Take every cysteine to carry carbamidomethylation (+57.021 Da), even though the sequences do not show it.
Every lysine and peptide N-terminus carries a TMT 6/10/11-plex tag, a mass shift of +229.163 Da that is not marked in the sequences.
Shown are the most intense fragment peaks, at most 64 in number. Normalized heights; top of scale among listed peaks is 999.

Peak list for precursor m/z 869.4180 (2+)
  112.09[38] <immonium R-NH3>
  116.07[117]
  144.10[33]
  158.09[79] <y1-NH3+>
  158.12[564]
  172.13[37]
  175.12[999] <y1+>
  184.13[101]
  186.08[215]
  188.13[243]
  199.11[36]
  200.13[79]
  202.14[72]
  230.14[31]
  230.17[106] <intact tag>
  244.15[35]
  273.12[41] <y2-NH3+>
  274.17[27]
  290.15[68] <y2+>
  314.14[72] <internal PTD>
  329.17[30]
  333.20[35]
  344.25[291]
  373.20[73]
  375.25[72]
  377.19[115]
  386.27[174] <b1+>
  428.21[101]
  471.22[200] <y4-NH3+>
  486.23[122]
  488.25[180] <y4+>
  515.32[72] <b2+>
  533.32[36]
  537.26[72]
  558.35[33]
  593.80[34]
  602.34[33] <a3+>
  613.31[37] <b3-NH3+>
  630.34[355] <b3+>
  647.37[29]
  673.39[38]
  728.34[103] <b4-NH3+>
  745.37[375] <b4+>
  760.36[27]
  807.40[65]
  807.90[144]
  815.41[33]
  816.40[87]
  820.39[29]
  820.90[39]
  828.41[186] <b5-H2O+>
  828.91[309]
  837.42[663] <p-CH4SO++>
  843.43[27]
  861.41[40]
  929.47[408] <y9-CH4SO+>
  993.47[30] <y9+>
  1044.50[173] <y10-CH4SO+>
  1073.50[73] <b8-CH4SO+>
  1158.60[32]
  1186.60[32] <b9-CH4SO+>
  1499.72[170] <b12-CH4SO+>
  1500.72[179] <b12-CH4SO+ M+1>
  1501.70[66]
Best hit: REDDTSGM(ox)LPTDR
P(correct): 0.99
Modified residues: oxidation on M8
Mass error: +0.7 ppm
Share of listed intensity explained: 58%
Bonds covered: 7 of 12
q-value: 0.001
Precursor neutral mass: 1736.821 Da

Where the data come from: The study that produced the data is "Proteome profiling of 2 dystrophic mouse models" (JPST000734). The sample was obtained from Mus musculus. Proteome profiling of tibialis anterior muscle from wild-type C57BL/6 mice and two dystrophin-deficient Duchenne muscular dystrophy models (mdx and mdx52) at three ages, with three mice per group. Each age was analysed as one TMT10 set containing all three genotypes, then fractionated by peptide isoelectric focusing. Sample details: strain: C57BL/6 background; material: tibialis anterior muscle; health: mixed: healthy and Duchenne muscular dystrophy models; multiplexed genotypes: wild type, mdx, mdx52 (3 mice each); fraction: IEF fraction 21. Proteins were cut into peptides with trypsin. Instrument and fragmentation method: Q Exactive, HCD.